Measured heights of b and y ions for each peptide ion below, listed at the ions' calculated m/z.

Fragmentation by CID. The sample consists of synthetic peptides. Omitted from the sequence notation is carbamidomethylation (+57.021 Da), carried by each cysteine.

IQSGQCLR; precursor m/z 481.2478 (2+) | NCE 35
175.119 2 y1
242.150 31 b2
288.203 2 y2
317.160 1 y5++
329.182 5 b3
360.677 1 y6++
386.203 1 b4
424.706 12 y7++
448.234 6 y3
514.262 1 b5
576.292 2 y4
633.314 12 y5
674.293 1 b6
720.346 100 y6
787.377 1 b7
848.404 1 y7

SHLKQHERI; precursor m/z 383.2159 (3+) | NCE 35
113.053 1 b2++
132.102 1 y1
209.126 1 y3++
225.098 30 b2
233.642 1 b4++
277.656 6 y4++
288.203 5 y2
297.672 2 b5++
338.182 7 b3
341.685 1 y5++
405.733 24 y6++
417.246 7 y3
430.722 2 b7++
462.275 100 y7++
466.277 3 b4
508.773 4 b8++
530.804 2 y8++
554.305 9 y4
594.336 1 b5
682.363 5 y5
810.458 1 y6
860.437 1 b7

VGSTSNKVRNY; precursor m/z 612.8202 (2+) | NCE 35
182.081 1 y1
244.129 4 b3
296.124 5 y2
340.198 1 y5++
345.177 3 b4
387.211 2 b8++
397.219 6 y6++
432.209 3 b5
440.735 6 y7++
452.225 77 y3
465.262 26 b9++
491.259 27 y8++
522.283 89 b10++
534.775 75 y9++
546.252 8 b6
551.294 72 y4
563.286 100 y10++
674.347 14 b7
679.389 27 y5
773.415 26 b8
793.432 26 y6
880.464 32 y7
929.516 14 b9
981.511 9 y8
1043.559 2 b10
1068.543 5 y9
1125.565 3 y10

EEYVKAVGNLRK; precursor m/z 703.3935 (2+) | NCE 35
259.092 9 b2
303.214 2 y2
379.238 3 y7++
410.216 1 b7++
416.298 2 y3
422.156 21 b3
443.285 14 y8++
492.819 14 y9++
521.224 9 b4
530.341 7 y4
552.290 2 b10++
574.351 48 y10++
587.362 54 y5
630.341 64 b11++
649.319 24 b5
686.431 66 y6
720.356 14 b6
757.468 100 y7
819.425 17 b7
876.446 2 b8
885.563 62 y8
984.631 15 y9
990.489 2 b9
1103.573 1 b10
1147.695 3 y10
1259.674 3 b11
1276.737 1 y11

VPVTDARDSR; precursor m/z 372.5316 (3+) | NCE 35
131.579 1 y2++
175.119 1 y1
189.093 1 y3++
197.128 4 b2
262.151 10 y2
267.143 1 y4++
296.197 1 b3
302.662 100 y5++
360.175 1 y6++
377.178 1 y3
397.245 1 b4
410.699 5 y7++
427.722 6 b8++
460.233 21 y8++
471.238 1 b9++
508.760 44 y9++
512.271 32 b5
583.309 1 b6
604.316 1 y5

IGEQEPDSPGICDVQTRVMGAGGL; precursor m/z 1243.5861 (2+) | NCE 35
374.203 1 y5
428.214 6 b4
505.244 11 y6
557.257 19 b5
602.311 3 y12++
604.312 5 y7
654.309 6 b6
682.326 1 y13++
760.413 14 y8
767.379 3 y15++
769.336 35 b7
856.368 24 b8
859.422 7 y17++
861.461 31 y9
941.934 6 b17++
953.421 12 b9
965.461 44 y19++
989.520 35 y10
991.468 18 b18++
1010.443 12 b10
1029.983 5 y20++
1056.988 33 b19++
1085.499 19 b20++
1088.588 30 y11
1094.012 14 y21++
1121.017 53 b21++
1123.527 28 b11
1158.533 6 y22++
1178.039 26 b23++
1187.044 33 y23++
1203.615 27 y12
1363.646 54 y13
1398.584 12 b13
1476.730 9 y14
1497.653 19 b14
1533.751 15 y15
1625.711 5 b15
1630.804 100 y16
1717.836 52 y17
1726.759 2 b16
1832.863 3 y18
1882.860 3 b17
1929.916 65 y19

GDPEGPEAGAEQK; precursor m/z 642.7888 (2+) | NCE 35
270.108 1 b3
275.171 1 y2
302.158 1 y6++
399.151 3 b4
404.214 1 y3
415.206 1 y8++
443.717 1 y9++
456.173 6 b5
475.251 1 y4
508.238 1 y10++
532.273 4 y5
553.225 1 b6
556.765 100 y11++
603.310 2 y6
614.278 1 y12++
682.268 1 b7
732.352 1 y7
753.305 3 b8
810.326 1 b9
829.405 9 y8
881.364 1 b10
886.427 13 y9
1010.406 1 b11
1015.469 1 y10
1112.522 1 y11
1138.465 1 b12

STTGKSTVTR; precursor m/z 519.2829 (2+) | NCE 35
175.119 4 y1
189.087 4 b2
276.167 6 y2
290.135 1 b3
332.169 1 b7++
346.208 4 y6++
347.156 3 b4
374.719 16 y7++
375.235 16 y3
381.703 1 b8++
425.243 100 y8++
432.227 1 b9++
475.251 18 b5
475.767 18 y9++
476.283 27 y4
562.283 6 b6
563.315 90 y5
663.331 2 b7
691.410 16 y6
748.431 45 y7
762.399 3 b8
849.479 28 y8
863.447 3 b9

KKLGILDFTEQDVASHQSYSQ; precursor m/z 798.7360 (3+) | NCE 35
234.108 4 y2
257.197 1 b2
327.239 1 b6++
370.281 1 b3
375.164 1 y6++
384.753 2 b7++
397.172 3 y3
427.303 2 b4
454.199 1 y8++
458.287 1 b8++
484.204 2 y4
503.733 1 y9++
540.387 3 b5
561.247 7 y10++
573.332 4 b10++
612.262 3 y5
625.276 4 y11++
637.361 6 b11++
653.471 6 b6
689.797 3 y12++
694.875 11 b12++
744.409 29 b13++
749.321 8 y6
768.498 12 b7
779.927 11 b14++
813.855 2 y14++
823.443 5 b15++
836.353 8 y7
871.369 1 y15++
891.973 8 b16++
907.390 12 y8
915.566 3 b8
927.911 2 y16++
956.002 16 b17++
984.453 1 y17++
999.518 29 b18++
1006.459 6 y9
1012.963 2 y18++
1016.614 3 b9
1069.505 3 y19++
1081.050 100 b19++
1121.486 7 y10
1124.566 75 b20++
1133.553 5 y20++
1145.656 1 b10
1249.544 2 y11
1273.715 1 b11
1378.587 1 y12
1388.742 1 b12
1479.635 1 y13
1487.810 1 b13
1558.848 1 b14
1626.703 1 y14